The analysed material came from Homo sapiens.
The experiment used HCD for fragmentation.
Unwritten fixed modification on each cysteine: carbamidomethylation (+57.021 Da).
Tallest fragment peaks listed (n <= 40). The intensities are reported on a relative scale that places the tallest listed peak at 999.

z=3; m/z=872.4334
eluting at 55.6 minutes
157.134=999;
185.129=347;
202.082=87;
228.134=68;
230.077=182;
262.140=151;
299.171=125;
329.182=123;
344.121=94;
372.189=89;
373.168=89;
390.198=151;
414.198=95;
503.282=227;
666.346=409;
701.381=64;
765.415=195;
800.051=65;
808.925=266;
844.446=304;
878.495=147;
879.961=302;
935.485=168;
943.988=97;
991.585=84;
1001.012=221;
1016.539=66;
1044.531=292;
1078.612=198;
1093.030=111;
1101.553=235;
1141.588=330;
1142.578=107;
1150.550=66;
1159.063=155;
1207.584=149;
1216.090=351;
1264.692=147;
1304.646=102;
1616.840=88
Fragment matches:
* 262.140 = y2 +DK
* 390.198 = y3 +Q
* 503.282 = y4 +L
* 666.346 = y5 +Y
* 765.415 = y6 +V
* 878.495 = y7 +L
* 991.585 = y8 +L
* 1078.612 = y9 +S
* 1264.692 = y10 +W
* 701.381 = y11²⁺ +H
* 1616.840 = y14 +GGT
* 808.925 = y14²⁺
* 844.446 = y15²⁺ +A
* 879.961 = y16²⁺ +A
* 943.988 = y17²⁺ +Q
* 1001.012 = y18²⁺ +N
* 1044.531 = y19²⁺ +S
* 1101.553 = y20²⁺ +N
* 1159.063 = y21²⁺ +D
* 1216.090 = y22²⁺ +N
* 185.129 = b2 +AI
* 299.171 = b3 +N
* 414.198 = b4 +D
* 372.189 = y3-H2O
* 373.168 = y3-NH3
* 935.485 = y17-NH3²⁺
* 1093.030 = y20-NH3²⁺
* 1150.550 = y21-NH3²⁺
* 157.134 = a2
* 202.082 = int(NS)
* 228.134 = int(IN)
* 230.077 = int(ND)
* 344.121 = int(NDN)
Possible identities:
- AINDNSNQAAGGTHWSLLVYLQDK 0.99
Mods: none | Cleavages seen: 19 of 23 | Source protein: Sentrin-specific protease 8 (SENP8, Q96LD8) | Organism: Homo sapiens